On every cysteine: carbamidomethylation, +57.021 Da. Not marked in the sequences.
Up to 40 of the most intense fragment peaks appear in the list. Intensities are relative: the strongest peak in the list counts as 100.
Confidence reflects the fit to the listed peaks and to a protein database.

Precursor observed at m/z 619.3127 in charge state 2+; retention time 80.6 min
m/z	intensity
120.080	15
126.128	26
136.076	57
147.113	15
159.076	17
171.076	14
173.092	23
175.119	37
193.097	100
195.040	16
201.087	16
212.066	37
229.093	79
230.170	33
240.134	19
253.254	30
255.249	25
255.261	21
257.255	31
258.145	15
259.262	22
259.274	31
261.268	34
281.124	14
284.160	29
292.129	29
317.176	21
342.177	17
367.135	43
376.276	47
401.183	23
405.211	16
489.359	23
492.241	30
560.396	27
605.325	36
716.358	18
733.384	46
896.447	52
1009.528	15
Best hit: NNLYQLSTER
Match probability: 99%
Modifications: none; Monoisotopic mass: 1236.6099 Da; Mass error: +0.8 ppm; Share of listed intensity explained: 37%; Backbone bonds with an ion: 7 of 9; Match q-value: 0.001; Source protein: Spectrin alpha (MGAL_10B045158, A0A8B6D810); Taxon: Mytilus galloprovincialis; Order not fixed by the main ion series: T8-E9
Peak annotations: 136.076 = Imm-Y; 175.119 = y1; 212.066 = b2-NH3; 229.093 = b2; 342.177 = b3; 405.211 = y3; 492.241 = y4; 605.325 = y5; 716.358 = y6-NH3; 733.384 = y6; 896.447 = y7; 1009.528 = y8

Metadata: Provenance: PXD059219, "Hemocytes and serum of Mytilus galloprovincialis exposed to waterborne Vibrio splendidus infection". Sample organism: Mytilus galloprovincialis. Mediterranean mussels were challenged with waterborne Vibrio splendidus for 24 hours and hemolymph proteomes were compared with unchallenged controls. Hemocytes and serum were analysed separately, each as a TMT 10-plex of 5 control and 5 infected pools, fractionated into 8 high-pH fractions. Experimental condition: run type: fraction series; material: hemocytes; tmt mix: 5 control and 5 Vibrio splendidus infected pools; fraction: high pH fraction 1. The digest was prepared with trypsin. Acquisition was done on LTQ Orbitrap Elite.